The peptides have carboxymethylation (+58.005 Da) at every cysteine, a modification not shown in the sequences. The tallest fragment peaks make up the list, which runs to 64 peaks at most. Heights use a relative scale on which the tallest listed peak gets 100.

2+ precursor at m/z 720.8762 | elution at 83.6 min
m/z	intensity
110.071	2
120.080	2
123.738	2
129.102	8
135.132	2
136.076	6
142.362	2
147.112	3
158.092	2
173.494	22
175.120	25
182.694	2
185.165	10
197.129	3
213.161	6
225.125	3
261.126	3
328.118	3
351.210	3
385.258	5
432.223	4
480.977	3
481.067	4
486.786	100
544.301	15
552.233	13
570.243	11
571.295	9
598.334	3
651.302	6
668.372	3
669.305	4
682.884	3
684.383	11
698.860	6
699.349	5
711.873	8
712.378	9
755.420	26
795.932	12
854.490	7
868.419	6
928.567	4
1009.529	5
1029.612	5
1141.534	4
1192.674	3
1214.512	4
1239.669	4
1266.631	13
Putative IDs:
#1 (-17.03)-QLEDTVALRQER [0.99]
Molecular formula: C60H101N19O22
Calculated mass: 1439.7369 Da
Mass error: +0.7 ppm
Explained intensity: 64%
Bond coverage: 7 of 11
Neutral mass: 1439.738 Da
Peaks accounted for:
* 158.092 = y1-NH3
* 175.120 = y1
* 197.129 = a2
* 225.125 = b2
* 432.223 = y3
* 486.786 = y8^2
* 544.301 = y9^2
* 552.233 = b5-H2O
* 570.243 = b5
* 571.295 = y4-NH3
* 651.302 = b6-H2O
* 669.305 = b6
* 684.383 = y5-NH3
* 711.873 = p-H2O^2
* 712.378 = p-H2O^2+i
* 755.420 = y6-NH3
* 854.490 = y7-NH3
* 1009.529 = b9
* 1266.631 = b11

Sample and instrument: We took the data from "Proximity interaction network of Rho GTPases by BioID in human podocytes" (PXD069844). The origin of the sample is Homo sapiens. The sample: material: immortalized podocytes, streptavidin pulldown; treatment: BioID bait Cdc42; genotype: wild type. The peptides come from proteins digested with trypsin. The mass spectrometer was Orbitrap Fusion.